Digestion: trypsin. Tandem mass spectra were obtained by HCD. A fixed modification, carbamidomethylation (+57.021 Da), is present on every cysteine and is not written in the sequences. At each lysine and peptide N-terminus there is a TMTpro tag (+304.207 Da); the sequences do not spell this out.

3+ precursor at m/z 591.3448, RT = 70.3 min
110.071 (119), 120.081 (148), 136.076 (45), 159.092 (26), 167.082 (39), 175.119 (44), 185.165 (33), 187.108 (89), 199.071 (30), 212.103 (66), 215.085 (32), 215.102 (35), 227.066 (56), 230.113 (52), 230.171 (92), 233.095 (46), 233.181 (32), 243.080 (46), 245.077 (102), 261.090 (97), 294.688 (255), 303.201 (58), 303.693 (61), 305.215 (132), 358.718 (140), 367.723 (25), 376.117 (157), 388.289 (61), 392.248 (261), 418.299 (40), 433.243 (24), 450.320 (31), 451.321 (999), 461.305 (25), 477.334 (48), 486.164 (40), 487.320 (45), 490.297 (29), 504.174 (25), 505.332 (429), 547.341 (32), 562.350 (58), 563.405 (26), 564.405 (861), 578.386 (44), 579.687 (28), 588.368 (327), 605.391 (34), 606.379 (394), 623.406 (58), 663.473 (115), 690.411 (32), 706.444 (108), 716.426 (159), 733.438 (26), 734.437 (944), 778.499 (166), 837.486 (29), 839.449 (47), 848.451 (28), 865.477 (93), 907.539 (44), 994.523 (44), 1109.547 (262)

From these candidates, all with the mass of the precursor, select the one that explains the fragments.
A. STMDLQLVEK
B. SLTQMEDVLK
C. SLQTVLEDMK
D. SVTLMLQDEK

Answer B: SLTQMEDVLK. The counts of b and y ions that match are 2 for A, 12 for B, 4 for C and 2 for D.

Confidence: 0.99
Marked peaks: 187.108 internal DV-CO, 212.103 internal TQ-H2O, 215.102 internal DV, 227.066 internal ED-H2O, 230.113 internal TQ, 233.095 internal ME-CO, 243.080 internal ME-H2O, 245.077 internal ED, 261.090 internal ME, 305.215 whole tag, 376.117 internal MED, 392.248 b1, 451.321 y1, 477.334 a2, 487.320 b2-H2O, 504.174 internal QMED, 505.332 b2, 564.405 y2, 578.386 a3, 588.368 b3-H2O, 606.379 b3, 663.473 y3, 706.444 a4, 716.426 b4-H2O, 734.437 b4, 778.499 y4, 837.486 a5, 848.451 b5-NH3, 865.477 b5, 907.539 y5, 994.523 b6, 1109.547 b7